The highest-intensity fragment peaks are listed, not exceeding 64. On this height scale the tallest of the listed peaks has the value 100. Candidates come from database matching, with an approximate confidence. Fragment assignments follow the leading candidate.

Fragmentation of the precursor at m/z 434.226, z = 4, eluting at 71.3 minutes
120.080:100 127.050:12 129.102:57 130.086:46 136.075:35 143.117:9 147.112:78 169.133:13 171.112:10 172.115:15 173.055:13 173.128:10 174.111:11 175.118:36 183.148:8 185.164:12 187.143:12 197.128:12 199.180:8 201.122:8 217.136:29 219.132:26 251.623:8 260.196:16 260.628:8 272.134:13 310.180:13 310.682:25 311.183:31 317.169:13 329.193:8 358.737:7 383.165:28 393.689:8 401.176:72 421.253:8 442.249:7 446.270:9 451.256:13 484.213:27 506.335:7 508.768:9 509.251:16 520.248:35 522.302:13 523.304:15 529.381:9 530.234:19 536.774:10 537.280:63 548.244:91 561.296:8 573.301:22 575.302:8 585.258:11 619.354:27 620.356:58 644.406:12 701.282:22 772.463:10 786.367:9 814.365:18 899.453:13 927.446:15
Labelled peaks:
m/z 147.112: y1
m/z 260.196: y2
m/z 187.143: y3²⁺
m/z 529.381: y4
m/z 644.406: y5
m/z 772.463: y6
m/z 451.256: y7²⁺
m/z 508.768: y8²⁺
m/z 537.280: y9²⁺
m/z 401.176: b3
m/z 548.244: b4
m/z 129.102: y1-H2O
m/z 130.086: y1-NH3
m/z 442.249: y7-H2O²⁺
m/z 383.165: b3-H2O
m/z 530.234: b4-H2O
m/z 520.248: a4
m/z 143.117: internal LG-CO
m/z 171.112: internal LG
m/z 173.055: internal GD
m/z 272.134: internal RD
m/z 120.080: imm(F)
Top candidate: ERDFLGDEQDRIIK, probability 99%
Mods: none; Calculated monoisotopic mass: 1732.8744 Da; Intensity explained: 52%; Bonds covered: 11 of 13; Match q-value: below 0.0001; Taxon: Sparus aurata; Measured neutral mass: 1732.875 Da; Stretches of unproven order: E1-D3

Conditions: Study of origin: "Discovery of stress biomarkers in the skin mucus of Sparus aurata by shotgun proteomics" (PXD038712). The sample analysed here came from Sparus aurata. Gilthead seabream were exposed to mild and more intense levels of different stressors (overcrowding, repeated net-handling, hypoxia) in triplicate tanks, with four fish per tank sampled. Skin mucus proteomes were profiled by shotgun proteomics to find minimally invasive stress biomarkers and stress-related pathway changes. Sample conditions: material: skin mucus; treatment: hypoxia. Enzyme: trypsin. The mass spectrometer used for acquisition was Q Exactive.